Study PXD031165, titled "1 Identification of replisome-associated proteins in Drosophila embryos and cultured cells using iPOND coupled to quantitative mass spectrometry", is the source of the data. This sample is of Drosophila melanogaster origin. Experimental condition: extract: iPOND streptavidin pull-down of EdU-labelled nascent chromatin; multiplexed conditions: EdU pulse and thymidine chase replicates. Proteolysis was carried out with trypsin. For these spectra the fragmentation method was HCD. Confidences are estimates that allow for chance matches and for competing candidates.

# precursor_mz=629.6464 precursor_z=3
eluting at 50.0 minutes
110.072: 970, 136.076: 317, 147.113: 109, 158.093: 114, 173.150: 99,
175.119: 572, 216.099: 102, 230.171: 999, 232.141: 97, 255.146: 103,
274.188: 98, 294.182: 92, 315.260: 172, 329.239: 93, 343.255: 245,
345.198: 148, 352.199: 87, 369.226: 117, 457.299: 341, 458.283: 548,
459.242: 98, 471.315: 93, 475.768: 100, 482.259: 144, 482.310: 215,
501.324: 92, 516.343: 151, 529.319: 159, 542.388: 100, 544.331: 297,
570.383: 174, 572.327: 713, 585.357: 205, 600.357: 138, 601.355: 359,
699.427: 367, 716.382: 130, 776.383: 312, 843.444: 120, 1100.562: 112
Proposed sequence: (+229.16)-LNIEHNADNM(+15.99)SEVR - very high
Modifications: a TMT 6/10/11-plex tag on the N-terminus and oxidation on M10
Calculated mass: 1885.9155 Da
Error: +1.0 ppm
Backbone bonds with an ion: 7 of 13
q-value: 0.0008
Protein: GM14286p (Pdp, Q9W3Q1)
Protein positions: 246-259
Species: Drosophila melanogaster
Neutral mass: 1885.917 Da
Peaks accounted for: 230.171 -> cleaved tag; 110.072 -> imm. H; 175.119 -> y1; 699.427 -> b4; 457.299 -> b2; 343.255 -> b1; 570.383 -> b3; 315.260 -> a1; 158.093 -> y1-NH3; 475.768 -> b6++; 542.388 -> a3; 274.188 -> y2